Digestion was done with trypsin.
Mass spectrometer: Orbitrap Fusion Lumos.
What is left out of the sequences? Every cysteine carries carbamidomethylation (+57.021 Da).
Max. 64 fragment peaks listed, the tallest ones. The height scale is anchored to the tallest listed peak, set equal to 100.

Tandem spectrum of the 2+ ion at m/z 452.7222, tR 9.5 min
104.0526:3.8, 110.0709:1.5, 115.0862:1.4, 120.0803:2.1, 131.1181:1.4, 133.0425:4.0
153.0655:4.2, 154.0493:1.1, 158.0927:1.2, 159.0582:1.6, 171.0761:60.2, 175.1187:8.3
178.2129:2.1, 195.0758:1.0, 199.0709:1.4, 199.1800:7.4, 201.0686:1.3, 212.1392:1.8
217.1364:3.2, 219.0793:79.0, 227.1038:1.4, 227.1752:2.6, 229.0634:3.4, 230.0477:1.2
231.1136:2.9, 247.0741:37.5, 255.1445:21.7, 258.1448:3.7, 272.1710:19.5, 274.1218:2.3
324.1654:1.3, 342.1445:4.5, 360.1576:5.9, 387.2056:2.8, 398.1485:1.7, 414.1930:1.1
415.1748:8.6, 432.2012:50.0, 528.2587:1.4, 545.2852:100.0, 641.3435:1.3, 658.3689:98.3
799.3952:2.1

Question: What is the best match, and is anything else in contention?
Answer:
  DMLLCPR (0.99)

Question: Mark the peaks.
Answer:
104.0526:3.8 imm M, 110.0709:1.5 ?, 115.0862:1.4 ?, 120.0803:2.1 ?, 131.1181:1.4 ?, 133.0425:4.0 imm C(cam)
153.0655:4.2 ?, 154.0493:1.1 ?, 158.0927:1.2 y1-NH3, 159.0582:1.6 ?, 171.0761:60.2 ?, 175.1187:8.3 y1
178.2129:2.1 ?, 195.0758:1.0 ?, 199.0709:1.4 ?, 199.1800:7.4 internal LL-CO, 201.0686:1.3 ?, 212.1392:1.8 ?
217.1364:3.2 ?, 219.0793:79.0 a2, 227.1038:1.4 ?, 227.1752:2.6 internal LL, 229.0634:3.4 b2-H2O, 230.0477:1.2 ?
231.1136:2.9 ?, 247.0741:37.5 b2, 255.1445:21.7 y2-NH3, 258.1448:3.7 ?, 272.1710:19.5 y2, 274.1218:2.3 internal LC
324.1654:1.3 ?, 342.1445:4.5 b3-H2O, 360.1576:5.9 b3, 387.2056:2.8 internal LLC, 398.1485:1.7 ?, 414.1930:1.1 y3-H2O
415.1748:8.6 y3-NH3, 432.2012:50.0 y3, 528.2587:1.4 y4-NH3, 545.2852:100.0 y4, 641.3435:1.3 y5-NH3, 658.3689:98.3 y5
799.3952:2.1 ?

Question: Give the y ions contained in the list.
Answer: y1, y2, y3, y4 and y5.

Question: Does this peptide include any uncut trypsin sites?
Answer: Count: 0.